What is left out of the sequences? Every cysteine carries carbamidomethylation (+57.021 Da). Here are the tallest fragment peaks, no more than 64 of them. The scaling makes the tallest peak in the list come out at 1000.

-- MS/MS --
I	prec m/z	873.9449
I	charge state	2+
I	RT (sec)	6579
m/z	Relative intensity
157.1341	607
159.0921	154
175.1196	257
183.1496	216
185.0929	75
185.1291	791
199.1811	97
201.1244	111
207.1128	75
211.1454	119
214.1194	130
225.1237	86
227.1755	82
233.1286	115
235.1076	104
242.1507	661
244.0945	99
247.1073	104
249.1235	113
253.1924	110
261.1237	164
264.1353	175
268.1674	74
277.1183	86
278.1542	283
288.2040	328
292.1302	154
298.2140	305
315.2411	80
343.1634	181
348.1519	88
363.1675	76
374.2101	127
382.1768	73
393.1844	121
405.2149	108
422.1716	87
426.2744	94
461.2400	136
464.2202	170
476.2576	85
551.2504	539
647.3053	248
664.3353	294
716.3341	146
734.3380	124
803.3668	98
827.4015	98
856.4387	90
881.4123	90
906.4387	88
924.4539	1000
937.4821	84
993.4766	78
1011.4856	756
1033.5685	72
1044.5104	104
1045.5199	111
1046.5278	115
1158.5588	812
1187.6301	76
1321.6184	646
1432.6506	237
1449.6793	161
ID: ALIQYFSPYLSADMK (secure, 99%)
Molecular formula: C82H123N17O23S
Calculated mass: 1745.8698 Da
Error: +3.1 ppm
Share of listed intensity explained: 73%
Bonds covered: 12 of 14
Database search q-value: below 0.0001
From protein: G protein pathway suppressor 1 (693104, Q2F5R2)
Residues: 356-370
Neutral mass: 1745.875 Da
Order taken from the database: A1-L2, M14-K15
Assignments: y8 = 924.45; y10 = 1158.56; b2 = 185.13; y9 = 1011.49; int(IQ) = 242.15; y11 = 1321.62; a2 = 157.13; y5 = 551.25; b3 = 298.21; y6 = 664.34; y2 = 278.15; y6-NH3 = 647.31; y12-NH3 = 1432.65; int(QY-CO) = 264.14; y4 = 464.22; int(PY) = 261.12; y12 = 1449.68; int(QY) = 292.13; y12-H2O++ = 716.33; int(SPYL) = 461.24; int(PYL) = 374.21; y3 = 393.18; int(PY-CO) = 233.13; int(LS) = 201.12; int(IQY) = 405.21; int(FS) = 235.11; y7 = 827.40; int(LI-CO) = 199.18; b4 = 426.27; y8-H2O = 906.44; int(LI) = 227.18; y9-H2O = 993.48; int(FS-CO) = 207.11; int(SP) = 185.09

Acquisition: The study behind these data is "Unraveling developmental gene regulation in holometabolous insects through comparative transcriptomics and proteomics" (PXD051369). Material from Bombyx mori was analysed. Sample details: material: whole animal; time: pupa, day 3 post-pupation; stage: pupa. Peptides were generated by digestion with trypsin. The instrument in this experiment was Orbitrap Exploris 480; ions were fragmented by HCD.